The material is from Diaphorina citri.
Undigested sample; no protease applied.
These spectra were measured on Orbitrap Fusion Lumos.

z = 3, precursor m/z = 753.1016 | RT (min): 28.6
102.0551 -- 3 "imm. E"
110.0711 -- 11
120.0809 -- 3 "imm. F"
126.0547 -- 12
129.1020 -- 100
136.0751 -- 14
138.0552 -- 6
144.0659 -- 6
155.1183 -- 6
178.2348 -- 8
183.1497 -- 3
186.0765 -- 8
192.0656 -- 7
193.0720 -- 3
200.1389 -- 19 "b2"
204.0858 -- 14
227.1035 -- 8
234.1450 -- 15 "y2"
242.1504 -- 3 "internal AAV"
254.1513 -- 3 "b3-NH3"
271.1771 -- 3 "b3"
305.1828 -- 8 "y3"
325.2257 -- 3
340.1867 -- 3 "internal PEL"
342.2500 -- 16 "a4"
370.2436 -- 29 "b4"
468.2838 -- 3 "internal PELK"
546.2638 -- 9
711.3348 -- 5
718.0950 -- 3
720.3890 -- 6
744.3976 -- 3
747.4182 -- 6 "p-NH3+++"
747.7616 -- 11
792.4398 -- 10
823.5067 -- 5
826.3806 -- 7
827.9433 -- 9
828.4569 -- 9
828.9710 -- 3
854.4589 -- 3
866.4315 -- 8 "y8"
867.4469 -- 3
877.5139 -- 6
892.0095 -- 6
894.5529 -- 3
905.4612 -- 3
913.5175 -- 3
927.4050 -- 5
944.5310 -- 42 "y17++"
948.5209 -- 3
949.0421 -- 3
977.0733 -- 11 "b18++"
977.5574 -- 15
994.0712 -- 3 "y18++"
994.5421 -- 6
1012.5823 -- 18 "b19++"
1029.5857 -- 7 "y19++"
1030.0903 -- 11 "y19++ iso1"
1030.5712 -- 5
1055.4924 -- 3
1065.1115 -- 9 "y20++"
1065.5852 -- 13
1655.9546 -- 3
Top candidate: KAAVPELKKNIAKGEEFVAKS (confidence 90%)
Mods: none
Mass error: -0.5 ppm
Intensity explained: 37%
Cleavages seen: 7 of 20
From protein: Malate dehydrogenase, mitochondrial (LOC103509286, A0A3Q0IXQ7)
Protein's organism: Diaphorina citri
Observed mass: 2256.283 Da
Stretches of unproven order: P5-K13, G14-V18, K20-S21